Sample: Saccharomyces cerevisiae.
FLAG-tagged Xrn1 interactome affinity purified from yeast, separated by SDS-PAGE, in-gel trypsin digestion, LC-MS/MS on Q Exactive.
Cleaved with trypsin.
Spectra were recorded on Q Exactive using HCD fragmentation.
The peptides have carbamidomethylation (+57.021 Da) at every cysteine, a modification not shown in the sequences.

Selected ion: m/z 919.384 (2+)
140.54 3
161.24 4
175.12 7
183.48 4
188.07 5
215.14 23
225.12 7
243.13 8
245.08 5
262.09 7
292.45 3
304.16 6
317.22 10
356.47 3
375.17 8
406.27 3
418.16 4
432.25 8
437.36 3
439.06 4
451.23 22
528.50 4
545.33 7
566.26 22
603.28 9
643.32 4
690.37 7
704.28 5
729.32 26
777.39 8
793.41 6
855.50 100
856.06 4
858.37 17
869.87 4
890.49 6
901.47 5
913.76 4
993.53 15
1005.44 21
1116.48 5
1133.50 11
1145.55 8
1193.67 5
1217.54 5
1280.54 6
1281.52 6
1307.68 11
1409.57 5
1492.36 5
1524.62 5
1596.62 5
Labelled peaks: 175.12 y1+, 215.14 a2+, 225.12 b2-H2O+, 243.13 b2+, 304.16 y2+, 451.23 y3+, 566.26 y4+, 729.32 y5+, 858.37 y6+, 1005.44 y7+, 1116.48 y8-NH3+, 1133.50 y8+, 1280.54 y9+, 1409.57 y10+, 1524.62 y11+
Best candidate: EIADEM(+15.99)QFEYN(+0.98)FER
Chance of being right: 99%
Molecular formula: C80H112N18O30S | Calculated mass: 1836.7512 Da | Bond coverage: 12 of 13 | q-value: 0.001 | Protein: 5'-3' exoribonuclease 1 (XRN1, P22147) | Organism: Saccharomyces cerevisiae | Precursor neutral mass: 1836.753 Da